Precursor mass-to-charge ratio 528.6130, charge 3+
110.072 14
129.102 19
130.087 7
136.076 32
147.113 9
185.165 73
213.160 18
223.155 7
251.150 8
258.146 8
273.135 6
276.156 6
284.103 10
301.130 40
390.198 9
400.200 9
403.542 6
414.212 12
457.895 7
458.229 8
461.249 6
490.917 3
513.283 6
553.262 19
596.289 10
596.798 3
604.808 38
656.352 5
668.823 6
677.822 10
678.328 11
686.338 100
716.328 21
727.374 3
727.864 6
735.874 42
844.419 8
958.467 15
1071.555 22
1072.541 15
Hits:
* LVYHLNKYYNEK (almost certain, 99%)
Formula: C75H110N18O20
Theoretical neutral mass: 1582.8144 Da
Mass error: +1.8 ppm
Share of listed intensity explained: 92%
Source protein: Putative nucleotidyltransferase MAB21L1 (MAB21L1, Q13394)
Organism: Homo sapiens
Ions assigned:
110.07,imm H
129.10,y1-H2O
130.09,y1-NH3
136.08,imm Y
147.11,y1
185.17,a2
213.16,b2
223.16,int(HL-CO)
251.15,int(HL)
258.15,y2-H2O
273.14,int(YH-CO)
276.16,y2
301.13,int(YH)
390.20,y3
400.20,int(VYH)
403.54,y9(3+)
414.21,int(YHL)
457.90,y10(3+)
458.23,y10(3+) M+1
490.92,y11(3+)
513.28,b4
553.26,y4
596.29,y9-NH3(2+)
604.81,y9(2+)
677.82,y10-NH3(2+)
678.33,y10-NH3(2+) M+1
686.34,y10(2+)
716.33,y5
735.87,y11(2+)
844.42,y6
958.47,y7
1071.56,y8

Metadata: Sampled organism(s): Homo sapiens. Proteolysis was carried out with trypsin. Fragmentation by HCD.